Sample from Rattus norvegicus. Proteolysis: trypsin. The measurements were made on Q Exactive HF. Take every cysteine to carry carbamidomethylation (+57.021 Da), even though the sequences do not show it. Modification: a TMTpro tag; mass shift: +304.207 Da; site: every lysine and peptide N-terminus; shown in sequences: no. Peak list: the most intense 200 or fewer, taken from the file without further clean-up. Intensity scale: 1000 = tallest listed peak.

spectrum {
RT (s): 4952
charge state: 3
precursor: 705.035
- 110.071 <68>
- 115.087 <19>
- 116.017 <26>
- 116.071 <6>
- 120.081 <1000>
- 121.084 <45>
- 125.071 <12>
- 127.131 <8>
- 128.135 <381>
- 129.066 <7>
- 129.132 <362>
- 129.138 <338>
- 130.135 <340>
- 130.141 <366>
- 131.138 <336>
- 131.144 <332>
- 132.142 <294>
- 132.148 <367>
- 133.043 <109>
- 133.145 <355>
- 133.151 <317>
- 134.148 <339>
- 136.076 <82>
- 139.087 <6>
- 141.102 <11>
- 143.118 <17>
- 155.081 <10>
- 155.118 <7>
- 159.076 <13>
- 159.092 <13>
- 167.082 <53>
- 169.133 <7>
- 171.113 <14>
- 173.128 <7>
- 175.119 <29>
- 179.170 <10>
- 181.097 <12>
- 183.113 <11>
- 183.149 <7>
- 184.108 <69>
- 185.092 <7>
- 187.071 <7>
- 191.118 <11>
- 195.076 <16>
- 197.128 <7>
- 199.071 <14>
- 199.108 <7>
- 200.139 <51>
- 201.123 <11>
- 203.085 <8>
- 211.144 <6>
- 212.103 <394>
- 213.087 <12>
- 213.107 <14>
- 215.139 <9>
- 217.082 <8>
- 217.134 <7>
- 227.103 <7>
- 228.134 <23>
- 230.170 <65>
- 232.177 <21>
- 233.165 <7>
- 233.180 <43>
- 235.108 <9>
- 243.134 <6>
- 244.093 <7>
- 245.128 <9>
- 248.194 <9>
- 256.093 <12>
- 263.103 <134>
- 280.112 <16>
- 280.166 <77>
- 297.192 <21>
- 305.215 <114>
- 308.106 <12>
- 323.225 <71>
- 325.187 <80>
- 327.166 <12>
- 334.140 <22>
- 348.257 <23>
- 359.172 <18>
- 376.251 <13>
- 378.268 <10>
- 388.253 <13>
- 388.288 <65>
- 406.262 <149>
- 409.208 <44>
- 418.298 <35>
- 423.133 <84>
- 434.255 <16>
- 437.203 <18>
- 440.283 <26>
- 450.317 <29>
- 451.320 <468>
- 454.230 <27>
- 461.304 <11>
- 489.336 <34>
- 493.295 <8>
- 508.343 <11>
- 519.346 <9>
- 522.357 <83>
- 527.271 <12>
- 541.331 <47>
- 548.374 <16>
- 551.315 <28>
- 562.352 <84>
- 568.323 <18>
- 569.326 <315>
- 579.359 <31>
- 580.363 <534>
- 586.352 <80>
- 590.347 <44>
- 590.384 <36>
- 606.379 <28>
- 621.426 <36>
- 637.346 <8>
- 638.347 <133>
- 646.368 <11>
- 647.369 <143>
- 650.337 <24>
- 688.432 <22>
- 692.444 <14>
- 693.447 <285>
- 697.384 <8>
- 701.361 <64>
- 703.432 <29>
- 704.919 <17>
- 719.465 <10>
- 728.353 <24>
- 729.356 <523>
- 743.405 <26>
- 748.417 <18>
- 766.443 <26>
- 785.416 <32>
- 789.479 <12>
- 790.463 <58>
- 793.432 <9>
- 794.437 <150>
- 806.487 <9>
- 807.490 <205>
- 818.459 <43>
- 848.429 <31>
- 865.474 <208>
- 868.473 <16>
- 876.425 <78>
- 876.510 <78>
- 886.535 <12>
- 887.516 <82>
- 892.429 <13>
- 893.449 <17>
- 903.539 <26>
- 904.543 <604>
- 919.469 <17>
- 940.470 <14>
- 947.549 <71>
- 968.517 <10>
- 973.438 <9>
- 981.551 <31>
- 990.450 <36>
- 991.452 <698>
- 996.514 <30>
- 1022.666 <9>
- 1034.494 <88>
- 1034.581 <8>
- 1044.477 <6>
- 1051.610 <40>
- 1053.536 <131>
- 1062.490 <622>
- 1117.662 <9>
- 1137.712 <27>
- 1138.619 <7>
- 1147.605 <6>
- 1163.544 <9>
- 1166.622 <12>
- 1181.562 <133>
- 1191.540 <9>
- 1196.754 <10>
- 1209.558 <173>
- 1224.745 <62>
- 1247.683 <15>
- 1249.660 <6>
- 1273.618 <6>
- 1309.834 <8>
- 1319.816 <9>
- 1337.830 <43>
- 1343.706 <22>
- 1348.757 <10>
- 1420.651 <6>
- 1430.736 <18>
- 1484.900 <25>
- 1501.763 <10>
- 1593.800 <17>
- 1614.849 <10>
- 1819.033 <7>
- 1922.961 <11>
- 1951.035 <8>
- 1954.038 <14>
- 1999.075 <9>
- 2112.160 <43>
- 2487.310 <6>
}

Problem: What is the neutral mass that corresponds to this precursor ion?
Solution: Take the m/z, subtract 1.00728, multiply what remains by 3, and you get 2112.083 Da.

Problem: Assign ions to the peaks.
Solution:
| m/z | ion |
|---|---|
| 120.081 | imm. F |
| 121.084 | imm. F iso1 |
| 127.131 | reporter |
| 128.135 | reporter |
| 129.132 | reporter |
| 129.138 | reporter |
| 130.135 | reporter |
| 130.141 | reporter |
| 131.138 | reporter |
| 131.144 | reporter |
| 132.142 | reporter |
| 132.148 | reporter |
| 133.043 | imm. C(cam) |
| 133.145 | reporter |
| 133.151 | reporter |
| 134.148 | reporter |
| 136.076 | imm. Y |
| 159.076 | internal-DA-CO |
| 184.108 | internal-PN-CO |
| 187.071 | internal-DA |
| 200.139 | internal-NI-CO |
| 212.103 | internal-PN |
| 213.107 | internal-PN iso1 |
| 215.139 | internal-IE-CO |
| 217.134 | internal-FP-CO |
| 228.134 | internal-NI |
| 235.108 | internal-FD-CO |
| 243.134 | internal-IE |
| 245.128 | internal-FP |
| 263.103 | internal-FD |
| 280.112 | internal-CF-CO |
| 305.215 | cleaved tag |
| 308.106 | internal-CF |
| 325.187 | internal-PNI |
| 334.140 | internal-FDA |
| 359.172 | internal-FPN |
| 378.268 | a1 |
| 406.262 | b1 |
| 423.133 | internal-CFD |
| 451.320 | y1 |
| 454.230 | internal-PNIE |
| 541.331 | a2 |
| 551.315 | b2-H2O |
| 562.352 | y2-H2O |
| 569.326 | b2 |
| 580.363 | y2 |
| 693.447 | y3 |
| 701.361 | a3 |
| 729.356 | b3 |
| 789.479 | y4-H2O |
| 790.463 | y4-NH3 |
| 807.490 | y4 |
| 848.429 | a4 |
| 876.425 | b4 |
| 886.535 | y5-H2O |
| 887.516 | y5-NH3 |
| 904.543 | y5 |
| 973.438 | b5-H2O |
| 991.452 | b5 |
| 1034.494 | a6 |
| 1034.581 | y6-NH3 |
| 1044.477 | b6-H2O |
| 1051.610 | y6 |
| 1062.490 | b6 |
| 1181.562 | a7 |
| 1191.540 | b7-H2O |
| 1209.558 | b7 |
| 1420.651 | b9 |

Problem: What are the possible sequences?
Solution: TYCFDAFPNIEK
Probability correct: 0.99